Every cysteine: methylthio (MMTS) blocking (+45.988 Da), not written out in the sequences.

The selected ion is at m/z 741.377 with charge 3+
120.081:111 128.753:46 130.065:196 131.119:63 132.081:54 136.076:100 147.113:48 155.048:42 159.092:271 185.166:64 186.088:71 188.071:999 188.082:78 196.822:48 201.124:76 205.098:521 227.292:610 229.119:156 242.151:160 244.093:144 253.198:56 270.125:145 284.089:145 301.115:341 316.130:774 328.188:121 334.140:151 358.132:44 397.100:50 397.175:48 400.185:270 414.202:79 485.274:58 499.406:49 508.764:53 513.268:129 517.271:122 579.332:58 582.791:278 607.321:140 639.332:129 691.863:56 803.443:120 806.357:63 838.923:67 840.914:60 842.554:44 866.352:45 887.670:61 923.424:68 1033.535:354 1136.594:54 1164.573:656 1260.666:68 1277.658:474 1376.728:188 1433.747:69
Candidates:
1. LQVEHPVTEMIVGQDLVEW: 0.99
Explained intensity: 60% | Residues whose order the peaks leave open: L1-Q2, V3-H5, P6-V7, T8-E9, Q14-D15, L16-V17
Fragment matches:
imm W 159.092
GQ internal 186.088
VT internal 201.124
y1 205.098
VE internal 229.119
b2 242.151
QD internal 244.093
GQD internal 301.115
y2-H2O 316.130
DLV internal 328.188
y2 334.140
VGQD internal 400.185
GQDL internal 414.202
b9++ 517.271
b10++ 582.791
b5 607.321
b11++ 639.332
b7 803.443
b15++ 838.923
b9 1033.535
b10 1164.573
b11 1277.658
b12 1376.728
b13 1433.747

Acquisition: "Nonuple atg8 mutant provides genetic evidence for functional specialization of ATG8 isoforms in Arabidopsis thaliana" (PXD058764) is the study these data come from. In terms of species, the sample is from Arabidopsis thaliana. Conditions of this sample: strain: Col-0; material: seedlings, 7-day-old; extract: streptavidin pull-down of biotinylated proteins, on-bead trypsin digest. Digestion of the proteins employed trypsin. The fragmentation method was HCD, and the measurements were made on Orbitrap Exploris 480.